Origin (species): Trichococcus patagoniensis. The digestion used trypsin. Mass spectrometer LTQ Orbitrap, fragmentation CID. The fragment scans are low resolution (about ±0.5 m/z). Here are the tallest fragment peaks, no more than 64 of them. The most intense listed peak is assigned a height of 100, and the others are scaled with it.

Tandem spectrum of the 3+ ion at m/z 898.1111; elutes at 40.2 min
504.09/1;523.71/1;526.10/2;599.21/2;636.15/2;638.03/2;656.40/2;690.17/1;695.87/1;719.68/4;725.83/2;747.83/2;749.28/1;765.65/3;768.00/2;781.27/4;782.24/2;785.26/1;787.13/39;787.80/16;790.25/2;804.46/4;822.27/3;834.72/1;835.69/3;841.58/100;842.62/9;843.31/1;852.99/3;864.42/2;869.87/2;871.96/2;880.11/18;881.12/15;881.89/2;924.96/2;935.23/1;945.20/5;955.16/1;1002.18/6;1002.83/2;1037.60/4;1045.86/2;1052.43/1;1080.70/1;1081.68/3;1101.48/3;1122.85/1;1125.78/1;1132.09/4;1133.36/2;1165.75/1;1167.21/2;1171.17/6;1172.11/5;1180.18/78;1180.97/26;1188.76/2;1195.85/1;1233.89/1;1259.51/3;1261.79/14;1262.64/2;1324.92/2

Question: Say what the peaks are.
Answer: y22^3 at 787.13 | b15-H2O^2 or b15-NH3^2 at 787.80 | b8 at 804.46 | y23^3 at 841.58 | b16^2 at 852.99 | y17^2 at 945.20 | y18^2 at 1002.18 | y19^2 at 1037.60 | y10 at 1101.48 | b22^2 at 1167.21 | y22-H2O^2 at 1171.17 | y22^2 at 1180.18 | b24^2 at 1259.51 | y23^2 at 1261.79

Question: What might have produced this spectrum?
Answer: GIYPTSANFSTDLHSIGQSIQDGQR
Probability: 0.99